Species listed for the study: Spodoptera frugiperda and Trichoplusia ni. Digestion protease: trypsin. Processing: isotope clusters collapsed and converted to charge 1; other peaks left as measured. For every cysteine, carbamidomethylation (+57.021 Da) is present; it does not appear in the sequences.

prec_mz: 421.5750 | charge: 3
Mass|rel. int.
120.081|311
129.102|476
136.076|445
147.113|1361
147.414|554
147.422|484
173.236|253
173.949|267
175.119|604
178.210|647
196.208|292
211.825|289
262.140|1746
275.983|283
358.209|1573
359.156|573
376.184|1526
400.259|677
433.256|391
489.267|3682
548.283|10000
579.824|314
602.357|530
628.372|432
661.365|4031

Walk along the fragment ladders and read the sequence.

Precursor neutral mass is 1261.703 Da (m/z 421.5750, charge state 3+).

y-ion ladder, read starting at the C-terminus, from H2O plus a proton (19.018):
y1 147.113: +128.095 = K
y2 262.140: +115.027 = D
y3 376.184: +114.044 = N
y4 489.267: +113.083 = L/I
y5 602.357: +113.090 = L/I
Remaining mass between the last y ion and MH+: 660.35 = an open gap

b series read N-terminus first; origin at a proton (1.007):
b(n) 433.256: +432.249 = an open gap
b(n) 548.283: +115.027 = D
b(n) 661.365: +113.082 = L/I

Putting the steps together: <gap 432.249>DLLLNDK. This is not a full sequence. Leu and Ile weigh the same, so both are written L.

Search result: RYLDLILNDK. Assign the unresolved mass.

432.249 Da is RYL, whose residues add up to 432.249.
Whole peptide: calculated 1261.703 Da, measured 1261.703.

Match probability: 0.99
Annotation:
mz,ion
548.283,b4
661.365,b5
489.267,y4
262.140,y2
376.184,y3
147.113,y1
359.156,y3-NH3
602.357,y5
129.102,y1-H2O
136.076,Y immonium
433.256,b3